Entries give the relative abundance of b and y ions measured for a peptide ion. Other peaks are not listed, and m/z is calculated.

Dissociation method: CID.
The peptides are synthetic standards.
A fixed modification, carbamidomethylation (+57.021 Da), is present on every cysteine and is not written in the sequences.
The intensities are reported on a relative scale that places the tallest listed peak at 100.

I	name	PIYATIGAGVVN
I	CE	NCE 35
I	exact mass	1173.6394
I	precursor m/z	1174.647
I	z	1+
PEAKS
374.207 / 2 (b3)
445.245 / 4 (b4)
516.278 / 4 (y6)
546.292 / 4 (b5)
629.362 / 5 (y7)
659.376 / 13 (b6)
716.398 / 5 (b7)
730.409 / 5 (y8)
787.435 / 15 (b8)
801.446 / 4 (y9)
844.456 / 26 (b9)
943.525 / 92 (b10)
964.510 / 6 (y10)
1042.593 / 100 (b11)

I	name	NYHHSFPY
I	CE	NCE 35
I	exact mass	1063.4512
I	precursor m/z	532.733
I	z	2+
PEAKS
182.081 / 5 (y1)
278.114 / 2 (b2)
279.134 / 100 (y2)
393.670 / 5 (b6^2+)
394.180 / 4 (y6^2+)
415.172 / 2 (b3)
426.202 / 10 (y3)
442.196 / 27 (b7^2+)
475.711 / 3 (y7^2+)
552.231 / 4 (b4)
639.263 / 8 (b5)
650.293 / 3 (y5)
786.332 / 82 (b6)
787.352 / 33 (y6)

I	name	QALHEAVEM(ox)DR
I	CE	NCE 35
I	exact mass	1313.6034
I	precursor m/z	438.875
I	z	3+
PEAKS
283.616 / 3 (y4^2+)
290.146 / 2 (y2)
333.150 / 2 (y5^2+)
375.201 / 1 (b7^2+)
433.190 / 100 (y7^2+)
558.261 / 1 (y9^2+)
566.224 / 13 (y4)
650.326 / 2 (b6)
665.292 / 3 (y5)

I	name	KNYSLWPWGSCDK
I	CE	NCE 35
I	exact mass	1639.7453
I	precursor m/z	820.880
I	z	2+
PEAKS
406.208 / 2 (b3)
422.170 / 2 (y3)
425.182 / 1 (y7^2+)
493.241 / 1 (b4)
509.202 / 3 (y4)
566.224 / 10 (y5)
566.782 / 2 (b9^2+)
606.325 / 10 (b5)
747.827 / 3 (b12^2+)
752.303 / 4 (y6)
756.832 / 9 (y12^2+)
792.404 / 43 (b6)
849.356 / 100 (y7)
889.457 / 2 (b7)
1035.435 / 38 (y8)
1075.536 / 7 (b8)
1132.557 / 2 (b9)
1148.519 / 10 (y9)
1219.589 / 1 (b10)
1235.551 / 11 (y10)
1398.615 / 10 (y11)
1494.647 / 6 (b12)
1512.658 / 13 (y12)

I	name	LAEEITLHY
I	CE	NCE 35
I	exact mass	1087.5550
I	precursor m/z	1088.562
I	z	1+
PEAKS
319.140 / 7 (y2)
432.224 / 7 (y3)
443.214 / 5 (b4)
533.272 / 12 (y4)
556.298 / 3 (b5)
646.356 / 6 (y5)
657.345 / 13 (b6)
770.429 / 15 (b7)
775.398 / 9 (y6)
904.441 / 5 (y7)
907.488 / 100 (b8)
975.478 / 2 (y8)

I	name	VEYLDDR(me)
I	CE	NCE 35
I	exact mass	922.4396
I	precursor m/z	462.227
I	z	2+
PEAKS
189.135 / 1 (y1)
229.118 / 40 (b2)
304.162 / 7 (y2)
348.172 / 5 (y5^2+)
392.182 / 11 (b3)
419.188 / 13 (y3)
505.266 / 5 (b4)
532.273 / 15 (y4)
620.293 / 5 (b5)
695.336 / 100 (y5)
824.378 / 4 (y6)

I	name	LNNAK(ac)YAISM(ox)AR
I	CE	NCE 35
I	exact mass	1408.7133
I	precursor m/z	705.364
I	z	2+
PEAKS
228.134 / 5 (b2)
246.156 / 6 (y2)
342.177 / 5 (b3)
393.191 / 19 (y3)
409.214 / 1 (b7^2+)
413.214 / 11 (b4)
414.208 / 2 (y7^2+)
480.223 / 84 (y4)
499.260 / 6 (y8^2+)
509.272 / 2 (b9^2+)
534.779 / 3 (y9^2+)
583.320 / 31 (b5)
591.800 / 15 (y10^2+)
593.308 / 51 (y5)
618.308 / 9 (b11^2+)
648.822 / 13 (y11^2+)
664.345 / 79 (y6)
746.383 / 16 (b6)
817.420 / 20 (b7)
827.408 / 100 (y7)
930.504 / 23 (b8)
997.514 / 45 (y8)
1017.536 / 10 (b9)
1068.551 / 22 (y9)
1164.572 / 6 (b10)
1182.594 / 10 (y10)
1235.609 / 11 (b11)

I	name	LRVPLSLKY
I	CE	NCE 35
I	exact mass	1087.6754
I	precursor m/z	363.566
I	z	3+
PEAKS
182.081 / 2 (y1)
212.134 / 1 (y3^2+)
233.660 / 39 (b4^2+)
255.650 / 20 (y4^2+)
270.192 / 7 (b2)
290.202 / 50 (b5^2+)
310.176 / 4 (y2)
333.719 / 21 (b6^2+)
369.261 / 27 (b3)
390.261 / 2 (b7^2+)
410.252 / 2 (y7^2+)
423.260 / 13 (y3)
454.308 / 18 (b8^2+)
466.314 / 4 (b4)
510.292 / 100 (y4)
579.398 / 10 (b5)
623.376 / 2 (y5)